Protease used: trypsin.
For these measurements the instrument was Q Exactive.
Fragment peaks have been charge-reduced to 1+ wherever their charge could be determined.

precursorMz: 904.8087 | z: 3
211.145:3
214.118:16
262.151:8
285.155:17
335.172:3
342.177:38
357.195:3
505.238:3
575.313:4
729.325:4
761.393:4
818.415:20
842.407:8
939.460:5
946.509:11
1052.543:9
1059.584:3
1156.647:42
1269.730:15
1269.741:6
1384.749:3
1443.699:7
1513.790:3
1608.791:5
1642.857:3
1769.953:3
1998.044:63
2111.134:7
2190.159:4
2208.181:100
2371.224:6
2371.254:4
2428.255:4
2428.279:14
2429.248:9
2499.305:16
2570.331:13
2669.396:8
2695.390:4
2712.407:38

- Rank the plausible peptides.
  (carb)-VAAGYPLPMKQEDIPLKGWAIESR, probability 90%

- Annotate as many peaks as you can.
  211.145: PL internal | 214.118: b(2) | 262.151: y(2) | 285.155: b(3) | 342.177: b(4) | 357.195: PMK internal | 505.238: b(5) | 575.313: y(5) | 729.325: PMKQED internal | 761.393: y(6) | 818.415: y(7) | 946.509: y(8) | 1059.584: y(9) | 1156.647: y(10) | 1269.730: y(11) | 1384.749: y(12) | 1443.699: b(13) | 1513.790: y(13) | 1769.953: y(15) | 1998.044: y(17) | 2111.134: y(18) | 2190.159: y(19)-H2O | 2208.181: y(19) | 2371.254: y(20) | 2428.279: y(21) | 2499.305: y(22) | 2570.331: y(23) | 2712.407: p